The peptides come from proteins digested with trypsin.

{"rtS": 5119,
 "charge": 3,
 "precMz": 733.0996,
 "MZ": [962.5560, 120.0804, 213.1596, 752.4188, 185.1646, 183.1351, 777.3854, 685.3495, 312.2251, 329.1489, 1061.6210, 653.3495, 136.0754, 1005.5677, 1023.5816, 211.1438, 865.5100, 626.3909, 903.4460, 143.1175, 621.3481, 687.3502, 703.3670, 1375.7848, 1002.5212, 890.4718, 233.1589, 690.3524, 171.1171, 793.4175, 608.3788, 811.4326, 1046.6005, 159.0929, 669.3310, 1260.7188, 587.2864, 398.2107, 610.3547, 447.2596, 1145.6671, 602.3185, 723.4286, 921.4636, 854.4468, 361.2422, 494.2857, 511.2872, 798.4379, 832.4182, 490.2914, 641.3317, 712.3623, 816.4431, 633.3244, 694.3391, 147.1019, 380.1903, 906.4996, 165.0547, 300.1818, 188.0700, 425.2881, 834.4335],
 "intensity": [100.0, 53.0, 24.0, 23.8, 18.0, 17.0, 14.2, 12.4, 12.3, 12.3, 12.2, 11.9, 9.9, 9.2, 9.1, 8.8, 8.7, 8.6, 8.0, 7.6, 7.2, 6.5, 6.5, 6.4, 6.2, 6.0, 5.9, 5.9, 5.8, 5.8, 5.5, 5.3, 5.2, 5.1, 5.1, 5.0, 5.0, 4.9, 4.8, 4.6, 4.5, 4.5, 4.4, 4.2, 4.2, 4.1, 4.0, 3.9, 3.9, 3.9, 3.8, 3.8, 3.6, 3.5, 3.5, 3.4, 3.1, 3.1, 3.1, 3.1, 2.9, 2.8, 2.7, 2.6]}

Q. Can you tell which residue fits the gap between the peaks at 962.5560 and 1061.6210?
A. gap=99.0650; residue=valine (V); residue mass=99.0684

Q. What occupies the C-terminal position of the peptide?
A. Lysine [K].

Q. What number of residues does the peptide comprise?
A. 20 residues long.

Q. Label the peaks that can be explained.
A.
962.5560  y(8)
213.1596  b(2)
752.4188  y(6)
185.1646  a(2)
312.2251  b(3)
1061.6210  y(9)
653.3495  y(5)
136.0754  imm(Y)
1005.5677  b(10)-H2O
1023.5816  b(10)
211.1438  int(PI)
865.5100  y(7)
626.3909  b(6)
703.3670  int(PIVYET)
1375.7848  y(12)
608.3788  b(6)-H2O
610.3547  int(PVNSLV)
602.3185  int(PIVYE)
361.2422  y(3)
511.2872  int(PVNSL)
490.2914  y(4)

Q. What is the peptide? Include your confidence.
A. VLVISNPVNSLVPIVYETLK
How sure: 99%
Lower-ranked matches: n/a

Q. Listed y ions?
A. y3, y4, y5, y6, y7, y8, y9 and y12.

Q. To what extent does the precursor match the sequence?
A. A theoretical m/z of 733.0996 puts the error at 0.0 ppm.

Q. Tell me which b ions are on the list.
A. b2, b3, b6 and b10.

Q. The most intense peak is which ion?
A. m/z 962.5560, ion y(8), the last 8 residues (PIVYETLK), charge 1+.